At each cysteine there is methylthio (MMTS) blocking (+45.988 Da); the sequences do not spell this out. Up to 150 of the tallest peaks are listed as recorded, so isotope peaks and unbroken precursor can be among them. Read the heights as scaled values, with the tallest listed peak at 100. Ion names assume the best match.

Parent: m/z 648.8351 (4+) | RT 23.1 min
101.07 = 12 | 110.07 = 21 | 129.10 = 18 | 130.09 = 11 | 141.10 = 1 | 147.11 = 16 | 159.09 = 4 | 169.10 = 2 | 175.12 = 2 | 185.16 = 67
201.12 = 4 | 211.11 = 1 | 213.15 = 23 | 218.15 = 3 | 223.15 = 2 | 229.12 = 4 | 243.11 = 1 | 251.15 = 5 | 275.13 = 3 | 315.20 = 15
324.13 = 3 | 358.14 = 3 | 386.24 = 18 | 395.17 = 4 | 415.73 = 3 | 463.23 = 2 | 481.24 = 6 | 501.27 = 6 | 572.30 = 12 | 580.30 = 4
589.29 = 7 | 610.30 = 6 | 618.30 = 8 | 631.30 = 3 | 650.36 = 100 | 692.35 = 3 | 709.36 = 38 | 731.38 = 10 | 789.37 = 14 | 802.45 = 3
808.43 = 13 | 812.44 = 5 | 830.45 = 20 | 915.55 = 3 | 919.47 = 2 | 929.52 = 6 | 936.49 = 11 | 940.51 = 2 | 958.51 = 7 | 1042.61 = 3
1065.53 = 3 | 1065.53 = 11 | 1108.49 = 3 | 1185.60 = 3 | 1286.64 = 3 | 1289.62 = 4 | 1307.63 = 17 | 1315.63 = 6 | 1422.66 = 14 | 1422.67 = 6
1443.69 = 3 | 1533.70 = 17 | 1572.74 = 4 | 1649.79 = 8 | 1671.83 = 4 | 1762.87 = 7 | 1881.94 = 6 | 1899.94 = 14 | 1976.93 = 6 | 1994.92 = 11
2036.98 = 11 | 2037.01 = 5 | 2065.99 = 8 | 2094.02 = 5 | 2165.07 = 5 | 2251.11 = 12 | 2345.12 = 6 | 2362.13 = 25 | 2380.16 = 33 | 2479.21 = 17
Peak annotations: 147.11: y1, 218.15: y2, 315.20: y3, 386.24: y4, 501.27: y5, 572.30: y6, 709.36: y7, 808.43: y8, 936.49: y9, 1065.53: y10, 1307.63: y12, 1422.66: y13, 1649.79: y15, 1762.87: y16, 1899.94: y17, 2036.98: y18, 2251.11: y20, 2380.16: y21, 2479.21: y22, 830.45: b7, 415.73: b7++, 1042.61: b9, 130.09: y1-NH3, 201.12: y2-NH3, 692.35: y7-NH3, 919.47: y9-NH3, 1289.62: y12-H2O, 1533.70: y14-NH3, 1881.94: y17-H2O, 2362.13: y21-H2O, 812.44: b7-H2O, 185.16: a2, 802.45: a7, 141.10: int(AP-CO), 169.10: int(AP), 211.11: int(VE-H2O), 223.15: int(LH-CO), 229.12: int(VE), 243.11: int(NQ), 251.15: int(LH), 275.13: int(HH), 324.13: int(HAD), 358.14: int(QN(+0.98)N), 481.24: int(ETLH), 101.07: immonium Q, 110.07: immonium H
Candidate peptides: {"IVETLHHLVQN(+0.98)NQEQVHADAPAK": "moderate", "IVETLHHLVQNN(+0.98)QEQVHADAPAK": "very low"}
Positional isomers that this scan does not fully resolve.
Protein: Vitellogenin (EOD39_12989, A0A662YPP2) | Position in protein: 306-328 | Observed mass: 2591.311 Da

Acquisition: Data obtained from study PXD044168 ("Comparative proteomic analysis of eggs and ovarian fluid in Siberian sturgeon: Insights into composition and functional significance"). Sample organism: Acipenser baerii. Digestion was done with trypsin. Measured on Orbitrap Exploris 480.